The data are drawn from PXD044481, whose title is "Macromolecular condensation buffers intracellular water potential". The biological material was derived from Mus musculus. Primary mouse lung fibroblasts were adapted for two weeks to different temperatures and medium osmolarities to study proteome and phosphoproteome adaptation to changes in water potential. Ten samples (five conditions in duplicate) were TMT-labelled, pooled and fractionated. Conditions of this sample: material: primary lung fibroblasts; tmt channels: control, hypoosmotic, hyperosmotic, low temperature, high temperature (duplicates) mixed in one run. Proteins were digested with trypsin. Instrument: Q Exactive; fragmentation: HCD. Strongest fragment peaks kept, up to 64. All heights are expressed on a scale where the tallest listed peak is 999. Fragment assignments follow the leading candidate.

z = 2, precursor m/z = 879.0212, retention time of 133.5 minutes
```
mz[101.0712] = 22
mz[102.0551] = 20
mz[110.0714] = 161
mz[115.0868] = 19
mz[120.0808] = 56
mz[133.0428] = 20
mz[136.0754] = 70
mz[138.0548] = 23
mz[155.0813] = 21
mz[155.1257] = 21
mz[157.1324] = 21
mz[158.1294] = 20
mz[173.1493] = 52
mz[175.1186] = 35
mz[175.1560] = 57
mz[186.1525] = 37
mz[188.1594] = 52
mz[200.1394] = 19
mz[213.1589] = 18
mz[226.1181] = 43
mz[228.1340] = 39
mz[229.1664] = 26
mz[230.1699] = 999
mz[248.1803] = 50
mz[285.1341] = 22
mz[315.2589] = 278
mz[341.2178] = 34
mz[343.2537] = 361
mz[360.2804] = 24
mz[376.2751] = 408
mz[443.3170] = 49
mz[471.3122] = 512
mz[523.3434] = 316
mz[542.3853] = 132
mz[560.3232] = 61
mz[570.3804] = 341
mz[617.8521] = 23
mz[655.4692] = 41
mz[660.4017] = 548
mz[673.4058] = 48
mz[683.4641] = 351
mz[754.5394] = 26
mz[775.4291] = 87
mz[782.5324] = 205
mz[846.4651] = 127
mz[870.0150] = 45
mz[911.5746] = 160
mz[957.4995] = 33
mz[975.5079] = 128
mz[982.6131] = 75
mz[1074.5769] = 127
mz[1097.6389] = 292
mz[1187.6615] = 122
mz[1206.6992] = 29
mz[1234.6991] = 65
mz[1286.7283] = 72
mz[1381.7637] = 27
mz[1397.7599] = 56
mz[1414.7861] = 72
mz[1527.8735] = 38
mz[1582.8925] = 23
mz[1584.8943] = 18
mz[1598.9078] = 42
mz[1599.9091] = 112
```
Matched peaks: 376.2751 y1, 523.3434 y2, 660.4017 y3, 775.4291 y4, 846.4651 y5, 975.5079 y6, 1074.5769 y7, 1187.6615 y8, 1286.7283 y9, 1414.7861 y10, 343.2537 b1, 471.3122 b2, 570.3804 b3, 683.4641 b4, 782.5324 b5, 911.5746 b6, 982.6131 b7, 1097.6389 b8, 1234.6991 b9, 617.8521 b9++, 1381.7637 b10, 957.4995 y6-H2O, 1397.7599 y10-NH3, 315.2589 a1, 443.3170 a2, 542.3853 a3, 655.4692 a4, 754.5394 a5, 1206.6992 a9, 870.0150 precursor-H2O++, 200.1394 int. QV-CO, 213.1589 int. VL, 228.1340 int. QV, 285.1341 int. HF, 341.2178 int. QVL, 101.0712 imm. Q, 102.0551 imm. E, 110.0714 imm. H, 120.0808 imm. F, 230.1699 tag ion
Peptide call: [TMT6plex]-IQVLVEADHFK[TMT6plex]
Estimated probability: 0.99
Other possibilities: none
Elemental formula: C76[13C]8H135N17[15N]2O21; Precursor mass error: -0.6 ppm; Explained intensity: 87%; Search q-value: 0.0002; Protein: Galectin-3 (Lgals3, P16110); Location: 214-224; Species: Mus musculus; Observed mass: 1756.028 Da; Residues the ladder does not order: none